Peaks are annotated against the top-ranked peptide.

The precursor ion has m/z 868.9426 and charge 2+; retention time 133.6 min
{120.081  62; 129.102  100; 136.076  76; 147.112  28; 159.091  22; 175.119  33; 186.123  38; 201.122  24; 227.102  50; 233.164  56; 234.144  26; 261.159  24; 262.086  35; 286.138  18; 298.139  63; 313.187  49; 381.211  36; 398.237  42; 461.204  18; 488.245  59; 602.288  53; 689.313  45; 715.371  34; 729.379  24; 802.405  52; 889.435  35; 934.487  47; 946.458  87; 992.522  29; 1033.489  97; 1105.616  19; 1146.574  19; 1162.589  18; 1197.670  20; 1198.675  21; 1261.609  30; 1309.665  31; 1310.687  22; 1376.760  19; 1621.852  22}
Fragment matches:
y1-H2O: 129.102
immonium F: 120.081
y8: 934.487
y3: 381.211
y11: 1309.665
y1: 147.112
y2: 234.144
y10: 1162.589
Peptide: [+42.0106]-AEGKFDLPDDLIFSK
Probability correct: 75%
Other possibilities: AEGK[+42.0106]FDLPDDLIFSK (15%)
Same sequence; the site is what is uncertain.

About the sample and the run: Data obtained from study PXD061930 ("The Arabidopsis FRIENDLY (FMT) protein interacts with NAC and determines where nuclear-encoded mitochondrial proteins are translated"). The sample is from Arabidopsis thaliana. The sample: material: seedlings; time: 8 days growth, 6 h biotin labelling; medium: liquid medium; extract: streptavidin-purified biotinylated proteins, on-bead trypsin digest. Digested with trypsin. Measured on Q Exactive Plus.